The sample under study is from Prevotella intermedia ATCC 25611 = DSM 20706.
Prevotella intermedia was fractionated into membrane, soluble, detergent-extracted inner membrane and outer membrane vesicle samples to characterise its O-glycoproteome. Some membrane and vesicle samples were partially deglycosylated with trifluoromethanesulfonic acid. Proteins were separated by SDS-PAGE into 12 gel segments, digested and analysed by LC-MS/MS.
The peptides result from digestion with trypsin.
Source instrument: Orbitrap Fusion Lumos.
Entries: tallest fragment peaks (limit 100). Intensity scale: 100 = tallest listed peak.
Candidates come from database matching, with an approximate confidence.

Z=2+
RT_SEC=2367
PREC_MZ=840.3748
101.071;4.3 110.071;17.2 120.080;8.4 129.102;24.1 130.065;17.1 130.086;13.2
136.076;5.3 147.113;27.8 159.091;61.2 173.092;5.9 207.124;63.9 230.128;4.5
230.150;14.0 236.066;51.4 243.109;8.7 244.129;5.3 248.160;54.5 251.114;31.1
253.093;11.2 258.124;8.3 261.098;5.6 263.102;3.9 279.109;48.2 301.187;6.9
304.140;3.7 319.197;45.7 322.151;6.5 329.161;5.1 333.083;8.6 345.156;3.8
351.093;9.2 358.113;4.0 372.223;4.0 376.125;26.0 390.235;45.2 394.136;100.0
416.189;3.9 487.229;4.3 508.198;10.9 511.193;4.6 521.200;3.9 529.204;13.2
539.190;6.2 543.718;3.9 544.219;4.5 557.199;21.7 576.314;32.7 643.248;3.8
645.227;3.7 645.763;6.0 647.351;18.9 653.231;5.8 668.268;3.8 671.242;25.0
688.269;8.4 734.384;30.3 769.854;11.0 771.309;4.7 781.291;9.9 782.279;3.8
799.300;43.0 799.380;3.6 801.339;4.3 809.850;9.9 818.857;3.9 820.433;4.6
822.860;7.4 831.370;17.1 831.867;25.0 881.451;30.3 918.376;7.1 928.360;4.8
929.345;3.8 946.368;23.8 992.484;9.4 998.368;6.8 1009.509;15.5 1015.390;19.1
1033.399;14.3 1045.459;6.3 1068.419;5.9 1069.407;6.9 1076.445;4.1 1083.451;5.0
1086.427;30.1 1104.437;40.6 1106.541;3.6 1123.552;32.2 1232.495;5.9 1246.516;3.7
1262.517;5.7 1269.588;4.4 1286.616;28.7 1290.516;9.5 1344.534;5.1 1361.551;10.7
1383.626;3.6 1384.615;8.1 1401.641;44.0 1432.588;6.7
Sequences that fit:
- (+26)-DHDYNQFSAWAATK, fair
Measured neutral mass: 1678.735 Da
Peak annotations:
394.14: b3
159.09: imm W
248.16: y2
279.11: b2
319.20: y3
390.24: y4
1401.64: y12
799.30: b6
1104.44: b9
576.31: y5
1123.55: y10
251.11: a2
734.38: y7
881.45: y8
1086.43: b9-H2O
1286.62: y11
147.11: y1
376.13: b3-H2O
671.24: b5
831.87: precursor-NH3++
129.10: y1-H2O
946.37: b7
557.20: b4
1015.39: b8-H2O
647.35: y6
110.07: imm H
831.37: precursor-H2O++
1009.51: y9
1033.40: b8
230.15: y2-H2O
529.20: a4
130.09: y1-NH3
253.09: internal-HD
769.85: y13++
508.20: b8-H2O++
1361.55: b11
781.29: b6-H2O
1290.52: b10
992.48: y9-NH3
243.11: internal-NQ
120.08: imm F
258.12: internal-AW
1384.62: y12-NH3
918.38: a7
301.19: y3-H2O
1432.59: b12
539.19: b4-H2O
645.76: b10++
173.09: internal-AT
653.23: b5-H2O
1262.52: a10
261.10: b2-H2O
136.08: imm Y
244.13: internal-AAT
1344.53: b11-NH3
329.16: internal-AWA
928.36: b7-H2O
771.31: a6
544.22: b9-H2O++ isotope
230.13: internal-AW-CO
1269.59: y11-NH3
101.07: imm Q
1076.45: a9
372.22: y4-H2O
543.72: b9-H2O++
521.20: internal-DYNQ
782.28: b6-NH3
643.25: a5
929.35: b7-NH3
345.16: internal-SAW
1383.63: y12-H2O